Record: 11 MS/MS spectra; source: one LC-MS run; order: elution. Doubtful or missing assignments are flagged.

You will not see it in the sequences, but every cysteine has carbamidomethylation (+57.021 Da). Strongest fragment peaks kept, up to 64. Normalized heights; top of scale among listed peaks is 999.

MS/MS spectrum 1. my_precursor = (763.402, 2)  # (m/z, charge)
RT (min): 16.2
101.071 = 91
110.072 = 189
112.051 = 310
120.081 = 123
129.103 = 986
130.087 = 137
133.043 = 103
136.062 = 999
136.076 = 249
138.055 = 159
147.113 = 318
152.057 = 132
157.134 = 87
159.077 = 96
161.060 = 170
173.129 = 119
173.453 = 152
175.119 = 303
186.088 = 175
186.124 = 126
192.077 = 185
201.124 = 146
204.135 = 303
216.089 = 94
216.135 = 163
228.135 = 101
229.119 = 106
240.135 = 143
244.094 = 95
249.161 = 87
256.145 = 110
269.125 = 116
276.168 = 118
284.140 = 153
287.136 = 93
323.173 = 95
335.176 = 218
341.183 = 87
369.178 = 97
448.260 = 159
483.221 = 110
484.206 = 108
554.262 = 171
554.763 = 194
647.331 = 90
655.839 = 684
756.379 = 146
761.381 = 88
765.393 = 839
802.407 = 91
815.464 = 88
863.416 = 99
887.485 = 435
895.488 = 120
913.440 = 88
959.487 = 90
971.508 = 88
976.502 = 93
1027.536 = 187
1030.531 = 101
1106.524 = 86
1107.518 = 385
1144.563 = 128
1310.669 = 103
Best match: SKPWGTNHAVLMGK
ID confidence: probable
Backbone bonds with an ion: 6 of 13
Labelled peaks:
- immonium H, 110.072
- y1-H2O, 129.103
- y1-NH3, 130.087
- y1, 147.113
- y2-H2O, 186.124
- y2, 204.135
- b2, 216.135
- y3, 335.176
- y4, 448.260
- y12-NH3++, 647.331
- y12++, 655.839
- y10, 1027.536
- y12, 1310.669

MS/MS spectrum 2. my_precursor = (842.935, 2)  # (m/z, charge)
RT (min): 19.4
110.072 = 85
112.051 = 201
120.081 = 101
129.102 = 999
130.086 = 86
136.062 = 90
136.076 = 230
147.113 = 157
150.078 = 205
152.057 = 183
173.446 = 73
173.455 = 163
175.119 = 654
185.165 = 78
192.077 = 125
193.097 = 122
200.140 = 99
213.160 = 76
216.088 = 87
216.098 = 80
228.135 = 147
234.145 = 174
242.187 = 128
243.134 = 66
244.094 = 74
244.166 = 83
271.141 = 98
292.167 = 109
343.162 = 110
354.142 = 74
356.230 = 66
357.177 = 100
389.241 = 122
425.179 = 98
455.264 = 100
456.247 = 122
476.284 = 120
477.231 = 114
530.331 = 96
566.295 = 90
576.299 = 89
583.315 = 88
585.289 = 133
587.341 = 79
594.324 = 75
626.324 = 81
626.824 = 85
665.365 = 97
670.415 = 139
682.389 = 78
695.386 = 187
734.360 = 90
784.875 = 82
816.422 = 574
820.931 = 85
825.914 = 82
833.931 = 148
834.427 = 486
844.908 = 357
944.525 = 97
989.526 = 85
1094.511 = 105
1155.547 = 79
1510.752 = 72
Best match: YKFNSTREEIIER
ID confidence: possible
Labelled peaks:
- immonium F, 120.081
- immonium Y, 136.076
- y1, 175.119
- b2, 292.167
- y4, 530.331
- prec-H2O++, 833.931
- prec-NH3++, 834.427
- y7, 944.525
- b9, 1155.547
- b12, 1510.752

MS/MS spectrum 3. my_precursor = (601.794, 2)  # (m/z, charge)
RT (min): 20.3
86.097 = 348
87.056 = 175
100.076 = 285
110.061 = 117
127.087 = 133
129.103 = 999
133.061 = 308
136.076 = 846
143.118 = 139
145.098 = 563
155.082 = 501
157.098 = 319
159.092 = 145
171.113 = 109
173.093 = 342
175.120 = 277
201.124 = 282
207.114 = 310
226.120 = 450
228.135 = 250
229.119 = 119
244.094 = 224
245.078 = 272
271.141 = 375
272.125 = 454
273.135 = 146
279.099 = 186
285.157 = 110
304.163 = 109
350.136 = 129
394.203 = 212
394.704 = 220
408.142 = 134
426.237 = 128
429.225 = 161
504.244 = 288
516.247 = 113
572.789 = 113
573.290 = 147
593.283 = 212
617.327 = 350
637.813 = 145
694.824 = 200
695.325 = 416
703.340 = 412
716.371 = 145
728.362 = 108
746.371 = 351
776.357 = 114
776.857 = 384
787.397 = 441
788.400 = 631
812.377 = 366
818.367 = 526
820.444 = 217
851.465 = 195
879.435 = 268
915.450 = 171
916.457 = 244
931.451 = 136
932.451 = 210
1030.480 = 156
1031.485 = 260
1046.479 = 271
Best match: VGNWELKNEN
ID confidence: confident
Backbone bonds with an ion: 6 of 9
Labelled peaks:
- immonium L/I, 86.097
- immonium N, 87.056
- a2, 129.103
- y1, 133.061
- b2, 157.098
- immonium W, 159.092
- y2-H2O, 244.094
- y2-NH3, 245.078
- b3, 271.141
- y4, 504.244
- prec-NH3++, 593.283
- y5, 617.327
- y6-H2O, 728.362
- y6, 746.371
- y7, 932.451

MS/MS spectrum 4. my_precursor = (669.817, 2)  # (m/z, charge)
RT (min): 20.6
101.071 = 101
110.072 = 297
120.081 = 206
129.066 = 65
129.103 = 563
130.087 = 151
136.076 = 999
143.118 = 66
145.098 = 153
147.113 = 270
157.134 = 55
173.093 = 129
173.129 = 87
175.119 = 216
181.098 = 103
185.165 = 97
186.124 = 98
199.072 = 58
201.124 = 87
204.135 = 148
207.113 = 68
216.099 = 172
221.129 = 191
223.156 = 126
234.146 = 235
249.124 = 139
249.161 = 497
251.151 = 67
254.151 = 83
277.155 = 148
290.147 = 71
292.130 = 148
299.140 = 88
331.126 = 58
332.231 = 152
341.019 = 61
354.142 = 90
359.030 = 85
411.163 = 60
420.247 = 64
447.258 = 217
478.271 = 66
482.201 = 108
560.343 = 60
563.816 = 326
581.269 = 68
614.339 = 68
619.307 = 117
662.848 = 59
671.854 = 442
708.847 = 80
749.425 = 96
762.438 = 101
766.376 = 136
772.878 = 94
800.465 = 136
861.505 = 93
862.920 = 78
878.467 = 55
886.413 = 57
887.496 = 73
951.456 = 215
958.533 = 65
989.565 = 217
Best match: TASQGQFSIEDR
ID confidence: probable
Backbone bonds with an ion: 6 of 11
Labelled peaks:
- immonium Q, 101.071
- immonium F, 120.081
- a2, 145.098
- b2, 173.093
- y1, 175.119
- y2, 290.147
- y5, 619.307
- y6, 766.376
- y8, 951.456

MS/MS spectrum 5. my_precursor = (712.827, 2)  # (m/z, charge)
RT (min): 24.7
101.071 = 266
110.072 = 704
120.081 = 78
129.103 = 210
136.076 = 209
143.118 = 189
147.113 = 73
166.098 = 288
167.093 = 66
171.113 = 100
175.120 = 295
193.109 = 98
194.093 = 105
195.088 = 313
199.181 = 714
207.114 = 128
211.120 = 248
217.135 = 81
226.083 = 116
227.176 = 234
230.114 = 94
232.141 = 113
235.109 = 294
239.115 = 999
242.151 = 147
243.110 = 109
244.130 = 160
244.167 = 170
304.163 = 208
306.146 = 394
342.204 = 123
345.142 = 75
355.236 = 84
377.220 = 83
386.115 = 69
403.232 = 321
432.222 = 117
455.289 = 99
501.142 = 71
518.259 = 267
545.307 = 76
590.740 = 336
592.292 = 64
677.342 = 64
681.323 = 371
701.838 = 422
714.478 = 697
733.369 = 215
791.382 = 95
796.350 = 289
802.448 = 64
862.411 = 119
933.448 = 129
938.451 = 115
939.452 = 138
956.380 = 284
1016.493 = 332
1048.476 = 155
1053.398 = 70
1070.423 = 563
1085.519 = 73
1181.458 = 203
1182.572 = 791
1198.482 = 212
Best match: LLQNCDYDVER
ID confidence: confident
Backbone bonds with an ion: 9 of 10
Labelled peaks:
- immonium Q, 101.071
- immonium Y, 136.076
- y1, 175.120
- a2, 199.181
- b2, 227.176
- y2, 304.163
- b3, 355.236
- y3, 403.232
- y4, 518.259
- y9-H2O++, 590.740
- y5, 681.323
- y6, 796.350
- y7, 956.380
- y8-NH3, 1053.398
- y8, 1070.423
- y9-NH3, 1181.458
- y9, 1198.482

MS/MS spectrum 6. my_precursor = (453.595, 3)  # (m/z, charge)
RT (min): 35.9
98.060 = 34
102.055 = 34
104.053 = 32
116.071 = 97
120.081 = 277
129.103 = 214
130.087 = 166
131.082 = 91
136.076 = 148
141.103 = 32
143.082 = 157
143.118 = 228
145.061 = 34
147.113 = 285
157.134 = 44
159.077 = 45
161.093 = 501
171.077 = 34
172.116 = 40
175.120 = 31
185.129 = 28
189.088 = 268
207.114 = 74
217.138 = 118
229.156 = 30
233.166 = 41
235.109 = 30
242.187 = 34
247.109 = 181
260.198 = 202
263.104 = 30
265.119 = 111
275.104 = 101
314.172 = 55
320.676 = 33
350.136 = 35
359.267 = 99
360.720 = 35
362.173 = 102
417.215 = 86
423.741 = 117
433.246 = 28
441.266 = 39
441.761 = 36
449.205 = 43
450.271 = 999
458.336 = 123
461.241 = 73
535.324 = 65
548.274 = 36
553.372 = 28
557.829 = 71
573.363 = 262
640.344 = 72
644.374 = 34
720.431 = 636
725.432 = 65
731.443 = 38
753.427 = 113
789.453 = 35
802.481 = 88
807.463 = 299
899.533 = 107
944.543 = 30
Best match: MIAEGALKDAVIK
ID confidence: probable
Backbone bonds with an ion: 4 of 12
Labelled peaks:
- immonium E, 102.055
- immonium M, 104.053
- y1-H2O, 129.103
- y1-NH3, 130.087
- y1, 147.113
- a2, 217.138
- y2-H2O, 242.187
- y2, 260.198
- y3, 359.267
- y11++, 557.829
Likely co-fragmented peptide: EYGIPADRLSIK [z=3] - b3 350.136, y6 731.443, y7 802.481, y8 899.533

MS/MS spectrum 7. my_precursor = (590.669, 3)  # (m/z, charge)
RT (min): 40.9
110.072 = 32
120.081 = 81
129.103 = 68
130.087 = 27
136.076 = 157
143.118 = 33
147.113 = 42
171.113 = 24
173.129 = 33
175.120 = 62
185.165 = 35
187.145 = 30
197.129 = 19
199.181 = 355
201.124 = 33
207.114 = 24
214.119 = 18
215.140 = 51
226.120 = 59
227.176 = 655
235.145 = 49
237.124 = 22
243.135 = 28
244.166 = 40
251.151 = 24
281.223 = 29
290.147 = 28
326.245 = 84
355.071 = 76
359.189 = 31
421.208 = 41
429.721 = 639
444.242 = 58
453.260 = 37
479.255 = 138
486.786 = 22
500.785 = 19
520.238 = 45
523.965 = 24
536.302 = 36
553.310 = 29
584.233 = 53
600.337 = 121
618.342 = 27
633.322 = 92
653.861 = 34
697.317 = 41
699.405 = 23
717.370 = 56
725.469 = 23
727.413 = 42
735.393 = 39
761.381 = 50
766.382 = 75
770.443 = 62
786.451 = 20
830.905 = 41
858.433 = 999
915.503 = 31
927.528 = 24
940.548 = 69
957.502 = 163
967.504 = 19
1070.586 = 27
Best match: ISHIEHIGIAVPNLEK
ID confidence: probable
Backbone bonds with an ion: 8 of 15
Labelled peaks:
- immonium H, 110.072
- y1-H2O, 129.103
- y1-NH3, 130.087
- y1, 147.113
- a2, 173.129
- b2, 201.124
- b6++, 359.189
- b8++, 444.242
- b9++, 500.785
- y14+++, 523.965
- b10++, 536.302
- y5, 600.337
- y6, 699.405
- b6, 717.370
- y7, 770.443
- y9, 940.548

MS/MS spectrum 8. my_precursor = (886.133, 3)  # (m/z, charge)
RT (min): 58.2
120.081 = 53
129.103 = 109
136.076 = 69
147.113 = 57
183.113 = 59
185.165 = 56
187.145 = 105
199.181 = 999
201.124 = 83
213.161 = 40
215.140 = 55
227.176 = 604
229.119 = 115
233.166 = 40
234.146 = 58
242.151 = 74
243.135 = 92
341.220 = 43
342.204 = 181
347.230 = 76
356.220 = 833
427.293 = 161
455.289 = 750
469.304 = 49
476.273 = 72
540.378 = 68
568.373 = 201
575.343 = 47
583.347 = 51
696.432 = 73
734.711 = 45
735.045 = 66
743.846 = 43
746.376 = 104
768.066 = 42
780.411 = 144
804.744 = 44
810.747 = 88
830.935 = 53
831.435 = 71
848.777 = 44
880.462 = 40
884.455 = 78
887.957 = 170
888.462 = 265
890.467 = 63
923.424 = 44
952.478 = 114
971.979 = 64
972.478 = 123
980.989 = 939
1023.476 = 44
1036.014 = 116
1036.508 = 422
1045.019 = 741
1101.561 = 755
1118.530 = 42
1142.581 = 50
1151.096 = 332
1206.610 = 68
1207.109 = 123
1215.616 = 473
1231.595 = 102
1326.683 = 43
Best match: LIEVIQGENTPDEMRDKIVEISK
ID confidence: confident
Backbone bonds with an ion: 14 of 22
Labelled peaks:
- y1-H2O, 129.103
- y1, 147.113
- internal IS-H2O, 183.113
- internal VI-CO, 185.165
- a2, 199.181
- internal IS, 201.124
- internal VI, 213.161
- internal IE-CO, 215.140
- b2, 227.176
- internal EV, 229.119
- y2, 234.146
- internal IQ, 242.151
- internal IE, 243.135
- internal VIQ, 341.220
- internal IEV, 342.204
- y3, 347.230
- b3, 356.220
- a4, 427.293
- b4, 455.289
- y4, 476.273
- a5, 540.378
- b5, 568.373
- y5, 575.343
- b6, 696.432
- y13++, 780.411
- y21+++, 810.747
- y14++, 830.935
- y14++ M+1, 831.435
- prec-NH3+++, 880.462
- y15++, 887.957
- y15++ M+1, 888.462
- y16++, 952.478
- y17-H2O++, 971.979
- y17-NH3++, 972.478
- y17++, 980.989
- y18-H2O++, 1036.014
- y18-NH3++, 1036.508
- y18++, 1045.019
- y19++, 1101.561
- y20-NH3++, 1142.581
- y20++, 1151.096
- y21-H2O++, 1206.610
- y21-NH3++, 1207.109
- y21++, 1215.616

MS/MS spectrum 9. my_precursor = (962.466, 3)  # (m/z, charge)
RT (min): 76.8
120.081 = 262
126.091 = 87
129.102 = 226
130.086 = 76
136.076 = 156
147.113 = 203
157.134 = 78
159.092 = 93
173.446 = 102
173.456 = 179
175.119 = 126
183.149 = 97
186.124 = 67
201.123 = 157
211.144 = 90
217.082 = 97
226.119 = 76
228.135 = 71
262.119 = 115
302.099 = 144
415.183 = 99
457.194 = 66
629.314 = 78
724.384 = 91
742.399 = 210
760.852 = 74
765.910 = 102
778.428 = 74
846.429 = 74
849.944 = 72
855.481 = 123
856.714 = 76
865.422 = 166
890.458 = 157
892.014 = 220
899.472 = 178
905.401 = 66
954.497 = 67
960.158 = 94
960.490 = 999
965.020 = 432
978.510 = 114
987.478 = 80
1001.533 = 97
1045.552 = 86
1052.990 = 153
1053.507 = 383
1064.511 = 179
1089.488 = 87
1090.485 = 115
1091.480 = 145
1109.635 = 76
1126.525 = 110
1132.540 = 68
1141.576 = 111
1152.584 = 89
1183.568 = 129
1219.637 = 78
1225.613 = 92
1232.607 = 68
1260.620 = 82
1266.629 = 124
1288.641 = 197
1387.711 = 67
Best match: FNIDSDKIMPTEEVNVYNMAQWLK
ID confidence: probable
Backbone bonds with an ion: 8 of 23
Labelled peaks:
- immonium F, 120.081
- y1-H2O, 129.102
- y1-NH3, 130.086
- immonium Y, 136.076
- y1, 147.113
- immonium W, 159.092
- b2, 262.119
- internal PTEE, 457.194
- b13++, 760.852
- y7, 890.458
- y8, 1053.507
- b9, 1064.511
- y9, 1152.584
- y10, 1266.629

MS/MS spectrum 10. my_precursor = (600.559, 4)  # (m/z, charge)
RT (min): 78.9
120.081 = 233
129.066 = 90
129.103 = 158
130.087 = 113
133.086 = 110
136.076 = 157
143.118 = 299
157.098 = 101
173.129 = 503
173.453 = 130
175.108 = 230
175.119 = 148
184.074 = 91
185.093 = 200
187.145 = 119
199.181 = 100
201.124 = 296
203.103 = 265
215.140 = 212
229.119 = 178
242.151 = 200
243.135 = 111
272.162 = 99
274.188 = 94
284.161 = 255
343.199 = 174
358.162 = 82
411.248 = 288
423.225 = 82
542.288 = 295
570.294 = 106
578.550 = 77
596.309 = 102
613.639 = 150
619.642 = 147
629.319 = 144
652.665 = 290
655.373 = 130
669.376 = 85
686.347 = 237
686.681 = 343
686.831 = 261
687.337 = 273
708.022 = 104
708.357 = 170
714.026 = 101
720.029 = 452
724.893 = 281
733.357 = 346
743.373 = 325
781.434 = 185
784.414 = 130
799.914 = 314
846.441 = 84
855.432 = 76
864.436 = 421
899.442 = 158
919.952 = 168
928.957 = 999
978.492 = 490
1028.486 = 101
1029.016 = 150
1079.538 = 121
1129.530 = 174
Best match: AGITTVEELIDKTEDELMHVR
ID confidence: confident
Backbone bonds with an ion: 19 of 20
Labelled peaks:
- b2, 129.066
- internal TV-CO, 173.129
- internal TT-CO, 175.108
- y1, 175.119
- internal TT-H2O, 185.093
- internal IT-CO, 187.145
- internal TV, 201.124
- internal TT, 203.103
- internal IT, 215.140
- internal VE, 229.119
- b3, 242.151
- internal EL, 243.135
- internal GIT, 272.162
- y2, 274.188
- b4, 343.199
- internal VEE, 358.162
- y3, 411.248
- y4, 542.288
- prec-NH3++++, 596.309
- y15+++, 619.642
- y10++, 629.319
- y16+++, 652.665
- y5, 655.373
- y17+++, 686.347
- y17+++ M+1, 686.681
- y11++, 686.831
- y11++ M+1, 687.337
- y18+++, 720.029
- y12++, 743.373
- y6, 784.414
- y13++, 799.914
- y14-H2O++, 855.432
- y14++, 864.436
- y7, 899.442
- y15-H2O++, 919.952
- y15++, 928.957
- y16++, 978.492
- y8, 1028.486
- y17++, 1029.016
- y18++, 1079.538
- y9, 1129.530

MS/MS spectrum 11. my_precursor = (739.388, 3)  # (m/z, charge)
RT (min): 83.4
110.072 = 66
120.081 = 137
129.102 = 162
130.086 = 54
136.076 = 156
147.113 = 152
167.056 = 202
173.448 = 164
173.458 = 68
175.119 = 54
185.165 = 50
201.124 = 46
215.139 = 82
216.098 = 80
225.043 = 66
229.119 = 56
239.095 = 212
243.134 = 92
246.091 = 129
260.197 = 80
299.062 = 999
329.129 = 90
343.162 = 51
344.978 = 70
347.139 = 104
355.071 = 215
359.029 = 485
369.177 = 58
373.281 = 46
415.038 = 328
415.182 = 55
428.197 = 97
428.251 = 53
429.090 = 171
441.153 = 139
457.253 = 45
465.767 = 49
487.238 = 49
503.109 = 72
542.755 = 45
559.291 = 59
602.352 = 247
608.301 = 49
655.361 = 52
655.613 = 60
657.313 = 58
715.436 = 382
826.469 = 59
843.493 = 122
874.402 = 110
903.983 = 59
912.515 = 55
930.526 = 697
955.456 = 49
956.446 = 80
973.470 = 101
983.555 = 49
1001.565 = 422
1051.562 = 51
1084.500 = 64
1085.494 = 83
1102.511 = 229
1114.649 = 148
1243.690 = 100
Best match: MNTVLEEGVELASQINDLLK
ID confidence: confident
Backbone bonds with an ion: 14 of 19
Labelled peaks:
- y1-H2O, 129.102
- y1-NH3, 130.086
- y1, 147.113
- internal TV, 201.124
- internal LE-CO, 215.139
- internal NT, 216.098
- internal VE, 229.119
- internal LE, 243.134
- b2, 246.091
- y2, 260.197
- b3-H2O, 329.129
- internal IND, 343.162
- b3, 347.139
- y3, 373.281
- internal EEGV, 415.182
- b4-H2O, 428.197
- internal NTVL, 428.251
- y8-NH3++, 457.253
- y8++, 465.767
- b5, 559.291
- y5, 602.352
- y6, 715.436
- y7-NH3, 826.469
- y7, 843.493
- b8, 874.402
- y8-H2O, 912.515
- y8, 930.526
- b9-H2O, 955.456
- b9-NH3, 956.446
- b9, 973.470
- y9-H2O, 983.555
- y9, 1001.565
- b10-H2O, 1084.500
- b10-NH3, 1085.494
- b10, 1102.511
- y10, 1114.649
- y11, 1243.690

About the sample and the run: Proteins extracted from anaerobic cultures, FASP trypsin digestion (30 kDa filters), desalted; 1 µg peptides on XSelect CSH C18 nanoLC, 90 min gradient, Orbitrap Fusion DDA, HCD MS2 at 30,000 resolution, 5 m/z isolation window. Sample details: organism: mouse cecal microbiota; treatment: 100% U-13C glucose labelling; medium: deoxygenated M9 medium with 0.3 g/L sodium thioglycolate; setting: anaerobic incubation. Protease: trypsin. Fragment spectra were generated by HCD and measured on Orbitrap Fusion Lumos.